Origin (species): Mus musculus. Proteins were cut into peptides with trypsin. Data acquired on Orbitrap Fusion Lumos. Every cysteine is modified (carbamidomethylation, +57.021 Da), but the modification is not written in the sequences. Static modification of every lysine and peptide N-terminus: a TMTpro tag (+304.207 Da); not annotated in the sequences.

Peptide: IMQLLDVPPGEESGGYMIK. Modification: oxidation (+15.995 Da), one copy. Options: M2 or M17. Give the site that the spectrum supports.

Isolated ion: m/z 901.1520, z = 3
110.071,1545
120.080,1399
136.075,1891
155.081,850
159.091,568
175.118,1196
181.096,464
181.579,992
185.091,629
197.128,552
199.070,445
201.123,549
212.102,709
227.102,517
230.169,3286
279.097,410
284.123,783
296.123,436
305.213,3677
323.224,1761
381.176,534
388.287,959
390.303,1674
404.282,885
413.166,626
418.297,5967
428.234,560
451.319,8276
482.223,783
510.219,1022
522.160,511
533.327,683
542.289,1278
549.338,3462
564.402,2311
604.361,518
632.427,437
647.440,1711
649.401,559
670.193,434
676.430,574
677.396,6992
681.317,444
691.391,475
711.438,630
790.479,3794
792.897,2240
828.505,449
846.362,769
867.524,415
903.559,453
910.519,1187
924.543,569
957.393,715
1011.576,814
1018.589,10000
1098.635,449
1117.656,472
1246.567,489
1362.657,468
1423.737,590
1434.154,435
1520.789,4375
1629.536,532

Position of the modification: M17. Written out: IMQLLDVPPGEESGGYM[Oxidation]IK. A modification at M17 accounts for b3 at 677.396, b4 at 790.479 and b6 at 1018.589, whereas one at M2 does not.

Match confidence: 99%
Ions assigned: 1018.589 [b6], 451.319 [y1], 677.396 [b3], 418.297 [b1], 1520.789 [y12-CH4SO], 790.479 [b4], 305.213 [whole tag], 549.338 [b2], 564.402 [y2], 792.897 [y12++], 136.075 [Y immonium], 647.440 [y3-CH4SO], 390.303 [a1], 510.219 [internal PPGEE], 155.081 [internal PG], 1011.576 [y7-CH4SO], 284.123 [internal PGE], 711.438 [y3], 413.166 [internal PGEE], 1423.737 [y11-CH4SO], 924.543 [y6-CH4SO], 649.401 [a3], 197.128 [internal VP], 381.176 [internal PPGE], 1117.656 [b7], 903.559 [b5], 867.524 [y5-CH4SO]